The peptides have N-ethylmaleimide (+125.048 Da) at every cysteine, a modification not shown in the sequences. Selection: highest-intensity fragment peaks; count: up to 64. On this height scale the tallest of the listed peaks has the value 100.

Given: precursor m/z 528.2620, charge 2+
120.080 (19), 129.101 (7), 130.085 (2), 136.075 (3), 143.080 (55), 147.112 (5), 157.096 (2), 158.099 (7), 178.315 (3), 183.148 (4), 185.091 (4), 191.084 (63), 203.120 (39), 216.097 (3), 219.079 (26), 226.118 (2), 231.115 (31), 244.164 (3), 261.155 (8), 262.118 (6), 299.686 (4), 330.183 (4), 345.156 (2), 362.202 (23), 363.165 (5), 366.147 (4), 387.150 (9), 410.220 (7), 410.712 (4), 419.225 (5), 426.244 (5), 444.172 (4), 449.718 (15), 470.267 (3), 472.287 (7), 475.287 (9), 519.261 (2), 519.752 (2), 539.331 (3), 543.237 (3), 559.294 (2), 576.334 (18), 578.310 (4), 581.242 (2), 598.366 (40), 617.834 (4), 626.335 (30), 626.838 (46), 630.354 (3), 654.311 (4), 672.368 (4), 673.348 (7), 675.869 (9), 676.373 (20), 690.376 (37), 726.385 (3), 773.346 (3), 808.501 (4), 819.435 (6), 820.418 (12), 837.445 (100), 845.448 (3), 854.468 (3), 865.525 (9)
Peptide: SMFNTITNK
P(correct): 0.99
Monoisotopic mass: 1054.5117 Da | Precursor mass error: -2.2 ppm | Share of listed intensity explained: 49% | Order not shown by the fragments: S1-M2
Assigned peaks:
120.080: imm. F
129.101: y1-H2O
130.085: y1-NH3
147.112: y1
191.084: a2
216.097: int NT
219.079: b2
261.155: y2
262.118: int FN
345.156: int FNT-H2O
362.202: y3
363.165: int FNT
366.147: b3
410.220: y7-H2O 2+
410.712: y7-NH3 2+
419.225: y7 2+
475.287: y4
519.261: precursor-H2O 2+
519.752: precursor-NH3 2+
576.334: y5
581.242: b5
672.368: y6-H2O
673.348: y6-NH3
690.376: y6
819.435: y7-H2O
820.418: y7-NH3
837.445: y7

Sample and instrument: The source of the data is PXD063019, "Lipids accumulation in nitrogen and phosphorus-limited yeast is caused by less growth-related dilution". Species listed for the study: Yarrowia lipolytica and Rhodotorula toruloides. The peptides come from proteins digested with trypsin. The spectra were recorded with HCD fragmentation.